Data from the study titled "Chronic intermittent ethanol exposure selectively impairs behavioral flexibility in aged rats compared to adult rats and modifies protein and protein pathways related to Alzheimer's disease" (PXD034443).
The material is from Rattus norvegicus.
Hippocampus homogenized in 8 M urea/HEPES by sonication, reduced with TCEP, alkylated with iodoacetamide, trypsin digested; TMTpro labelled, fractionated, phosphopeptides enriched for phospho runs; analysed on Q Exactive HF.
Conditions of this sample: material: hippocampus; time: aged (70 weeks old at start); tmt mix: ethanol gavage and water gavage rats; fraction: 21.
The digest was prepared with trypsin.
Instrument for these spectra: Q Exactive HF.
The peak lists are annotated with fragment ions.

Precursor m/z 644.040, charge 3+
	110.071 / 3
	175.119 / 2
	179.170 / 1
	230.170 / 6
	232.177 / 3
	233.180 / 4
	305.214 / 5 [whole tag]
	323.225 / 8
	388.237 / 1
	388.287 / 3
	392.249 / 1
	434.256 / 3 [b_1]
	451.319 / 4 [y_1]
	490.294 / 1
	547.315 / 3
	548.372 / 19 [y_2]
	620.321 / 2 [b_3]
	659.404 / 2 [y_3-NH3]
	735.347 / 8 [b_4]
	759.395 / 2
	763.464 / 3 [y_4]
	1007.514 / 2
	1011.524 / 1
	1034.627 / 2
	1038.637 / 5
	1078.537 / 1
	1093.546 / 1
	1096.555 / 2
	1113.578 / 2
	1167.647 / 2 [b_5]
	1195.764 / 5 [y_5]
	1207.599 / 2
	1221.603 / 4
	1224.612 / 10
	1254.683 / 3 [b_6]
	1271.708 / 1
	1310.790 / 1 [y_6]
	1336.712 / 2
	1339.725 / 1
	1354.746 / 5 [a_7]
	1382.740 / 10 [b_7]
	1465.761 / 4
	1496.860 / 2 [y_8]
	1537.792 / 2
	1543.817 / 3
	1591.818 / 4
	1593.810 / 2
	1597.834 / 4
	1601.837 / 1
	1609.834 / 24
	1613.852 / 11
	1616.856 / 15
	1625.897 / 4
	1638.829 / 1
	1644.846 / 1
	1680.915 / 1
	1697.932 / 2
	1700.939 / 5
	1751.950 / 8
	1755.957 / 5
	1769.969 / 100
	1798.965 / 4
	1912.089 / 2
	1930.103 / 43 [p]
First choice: (+304.21)-EGEDK(+304.21)SQPK(+304.21) - 0.99
Modifications: a TMTpro tag on the N-terminus, a TMTpro tag on K5 and a TMTpro tag on K9 | Calculated monoisotopic mass: 1929.0989 Da | Bonds covered: 7 of 8 | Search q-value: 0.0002 | Protein: Protein phosphatase 1 regulatory subunit 12A (Ppp1r12a, Q10728) | Species: Rattus norvegicus | Measured neutral mass: 1929.098 Da